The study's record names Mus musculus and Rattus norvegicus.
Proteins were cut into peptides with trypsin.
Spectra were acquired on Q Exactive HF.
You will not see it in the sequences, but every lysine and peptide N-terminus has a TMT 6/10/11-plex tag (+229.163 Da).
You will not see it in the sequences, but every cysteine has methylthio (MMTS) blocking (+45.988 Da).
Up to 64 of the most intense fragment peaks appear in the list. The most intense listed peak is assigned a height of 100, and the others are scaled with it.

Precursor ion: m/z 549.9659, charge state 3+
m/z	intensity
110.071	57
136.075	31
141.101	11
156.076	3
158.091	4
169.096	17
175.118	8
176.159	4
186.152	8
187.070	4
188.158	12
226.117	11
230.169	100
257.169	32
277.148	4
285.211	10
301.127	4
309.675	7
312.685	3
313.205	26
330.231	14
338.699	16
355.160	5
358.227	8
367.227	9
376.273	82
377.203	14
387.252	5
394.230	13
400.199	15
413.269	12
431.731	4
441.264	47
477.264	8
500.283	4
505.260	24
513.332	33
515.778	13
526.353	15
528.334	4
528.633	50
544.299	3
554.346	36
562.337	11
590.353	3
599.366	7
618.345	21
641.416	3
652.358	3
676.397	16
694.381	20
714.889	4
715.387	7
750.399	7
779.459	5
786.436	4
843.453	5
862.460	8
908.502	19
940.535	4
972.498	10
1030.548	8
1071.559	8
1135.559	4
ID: M(+15.99)QLPAGEYHK (confidence 99%)
Molecular formula: C68[13C]8H120N16[15N]2O20S
Share of listed intensity explained: 73%
Bond coverage: 8 of 9
Assignments: 110.071 imm H; 136.075 imm Y; 141.101 int PA-CO; 169.096 int PA; 187.070 int GE; 226.117 int PAG; 230.169 cleaved tag; 257.169 y_2++; 301.127 int YH; 338.699 y_3++; 355.160 int PAGE; 376.273 y_1; 377.203 b_1; 431.731 y_5++; 441.264 b_2-CH4SO; 477.264 a_2; 505.260 b_2; 513.332 y_2; 515.778 y_7++; 528.633 precursor-CH4SO+++; 554.346 b_3-CH4SO; 590.353 a_3; 618.345 b_3; 676.397 y_3; 779.459 b_6-CH4SO; 786.436 b_5; 843.453 b_6; 862.460 y_5; 908.502 b_7-CH4SO; 972.498 b_7; 1030.548 y_7; 1071.559 b_8-CH4SO; 1135.559 b_8